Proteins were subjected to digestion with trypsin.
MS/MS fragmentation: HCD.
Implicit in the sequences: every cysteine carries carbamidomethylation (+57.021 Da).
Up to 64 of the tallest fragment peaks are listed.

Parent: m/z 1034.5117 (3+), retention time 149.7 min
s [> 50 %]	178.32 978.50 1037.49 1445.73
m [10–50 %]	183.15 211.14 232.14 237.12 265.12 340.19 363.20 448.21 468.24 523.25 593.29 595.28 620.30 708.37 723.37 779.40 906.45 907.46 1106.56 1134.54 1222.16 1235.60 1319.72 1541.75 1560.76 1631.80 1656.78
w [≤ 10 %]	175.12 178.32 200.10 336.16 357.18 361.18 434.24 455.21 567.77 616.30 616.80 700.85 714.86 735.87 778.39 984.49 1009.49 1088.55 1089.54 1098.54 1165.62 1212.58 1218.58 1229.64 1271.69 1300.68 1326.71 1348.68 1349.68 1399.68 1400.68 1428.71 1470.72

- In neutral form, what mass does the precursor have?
  Computed: 3100.513 Da. Method: (m/z − 1.00728) × 3.

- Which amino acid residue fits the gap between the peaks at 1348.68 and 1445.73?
  The two peaks differ by 97.05; this matches proline (P), residue mass 97.05.

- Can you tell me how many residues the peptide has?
  The peptide has 29 residues.

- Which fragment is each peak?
  175.12 is y1 +R, 232.14 is y2 +G, 361.18 is y3 +E, 448.21 is y4 +S, 595.28 is y5 +F, 708.37 is y6 +L, 779.40 is y7 +A, 907.46 is y8 +Q, 978.50 is y9 +A, 1106.56 is y10 +Q, 1235.60 is y11 +E, 1348.68 is y12 +L, 1445.73 is y13 +P, 723.37 is y13++, 1560.76 is y14 +D, 1631.80 is y15 +A, 984.49 is y19++, 1098.54 is y21++ +MP, 778.39 is b7, 906.45 is b8 +Q, 1037.49 is b9 +M, 1134.54 is b10 +P, 567.77 is b10++, 616.30 is b11++ +P, 1399.68 is b13 +PA, 1470.72 is b14 +A, 735.87 is b14++, 1541.75 is b15 +A, 1656.78 is b16 +D, 1088.55 is y10-H2O, 1089.54 is y10-NH3, 1218.58 is y11-NH3, 1428.71 is y13-NH3, 714.86 is y13-NH3++, 1009.49 is a9, 183.15 is internal PL-CO, 200.10 is internal QA, 211.14 is internal PL, 340.19 is internal LEP, 363.20 is internal PPPA, 434.24 is internal PPPAA, 455.21 is internal DPLE, 468.24 is internal PLEQ, 523.25 is internal PPAAAD, 593.29 is internal PHVQM, 616.80 is b11++ iso1, 1349.68 is y12 iso1, 1400.68 is b13 iso1

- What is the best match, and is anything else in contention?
  AMLEPHVQMPPPAAADPLEQAQALFSEGR (99%)

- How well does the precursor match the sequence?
  Error in ppm: +0.7 (calculated m/z 1034.5110).